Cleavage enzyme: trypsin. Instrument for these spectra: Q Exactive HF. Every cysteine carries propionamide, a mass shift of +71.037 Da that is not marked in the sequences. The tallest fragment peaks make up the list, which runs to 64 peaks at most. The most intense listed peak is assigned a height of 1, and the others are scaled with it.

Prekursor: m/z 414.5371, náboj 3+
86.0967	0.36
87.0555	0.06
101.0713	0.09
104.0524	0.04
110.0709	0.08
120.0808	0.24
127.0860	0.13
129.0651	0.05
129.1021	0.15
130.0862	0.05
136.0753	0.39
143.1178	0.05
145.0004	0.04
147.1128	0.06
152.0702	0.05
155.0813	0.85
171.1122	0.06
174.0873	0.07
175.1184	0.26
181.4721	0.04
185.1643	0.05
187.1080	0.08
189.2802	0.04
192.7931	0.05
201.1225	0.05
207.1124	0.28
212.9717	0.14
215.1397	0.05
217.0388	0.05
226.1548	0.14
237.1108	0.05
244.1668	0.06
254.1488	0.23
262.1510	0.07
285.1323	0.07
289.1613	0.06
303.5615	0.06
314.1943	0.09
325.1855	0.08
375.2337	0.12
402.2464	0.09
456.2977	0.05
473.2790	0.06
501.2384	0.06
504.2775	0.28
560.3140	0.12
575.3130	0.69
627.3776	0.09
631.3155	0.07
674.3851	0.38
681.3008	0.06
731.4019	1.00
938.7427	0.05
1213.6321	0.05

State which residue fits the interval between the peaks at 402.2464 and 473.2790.
The peaks are 71.0326 apart, matching alanine (A) with residue mass 71.0371.

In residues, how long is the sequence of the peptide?
12 residues long.

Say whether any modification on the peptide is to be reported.
Yes, namely oxidation on M3.

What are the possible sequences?
GAM[Oxidation]AATYSALNR (prob. 0.99)

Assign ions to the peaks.
175.1184 y1 | 289.1613 y2 | 402.2464 y3 | 473.2790 y4 | 560.3140 y5 | 129.0651 b2 | 101.0713 a2 | 86.0967 immonium L/I | 87.0555 immonium N | 104.0524 immonium M | 136.0753 immonium Y

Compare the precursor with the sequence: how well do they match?
The expected m/z is 414.5363, making the error +2.0 ppm.

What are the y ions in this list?
y1, y2, y3, y4 and y5.